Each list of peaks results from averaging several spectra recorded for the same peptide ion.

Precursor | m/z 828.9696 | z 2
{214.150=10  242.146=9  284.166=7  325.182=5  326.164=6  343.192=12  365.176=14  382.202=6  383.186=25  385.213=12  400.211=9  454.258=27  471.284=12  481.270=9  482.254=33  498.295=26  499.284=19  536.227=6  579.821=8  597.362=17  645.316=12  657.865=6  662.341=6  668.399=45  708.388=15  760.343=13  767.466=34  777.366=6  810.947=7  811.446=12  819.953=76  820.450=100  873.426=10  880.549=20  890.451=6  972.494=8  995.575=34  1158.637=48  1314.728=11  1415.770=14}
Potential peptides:
1) QLTGVYDLVAVLTHK [confident]
Formula: C76H125N19O22
Calculated monoisotopic mass: 1655.9247 Da
Intensity explained: 91%
Bond coverage: 12 of 14
Residues whose order the peaks leave open: Q1-L2, H14-K15
Assignments: 284.166: y2 +HK; 385.213: y3 +T; 498.295: y4 +L; 597.362: y5 +V; 668.399: y6 +A; 767.466: y7 +V; 880.549: y8 +L; 995.575: y9 +D; 1158.637: y10 +Y; 579.821: y10^2; 1314.728: y12 +GV; 657.865: y12^2; 1415.770: y13 +T; 708.388: y13^2; 242.146: b2 +QL; 343.192: b3 +T; 400.211: b4 +G; 499.284: b5 +V; 662.341: b6 +Y; 777.366: b7 +D; 890.451: b8 +L; 325.182: b3-H2O; 326.164: b3-NH3; 382.202: b4-H2O; 383.186: b4-NH3; 481.270: b5-H2O; 482.254: b5-NH3; 645.316: b6-NH3; 760.343: b7-NH3; 873.426: b8-NH3; 972.494: b9-NH3; 214.150: a2; 471.284: a5; 819.953: precursor-H2O^2; 820.450: precursor-NH3^2

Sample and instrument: The biological material was derived from Zea mays. Fragmentation used: CID.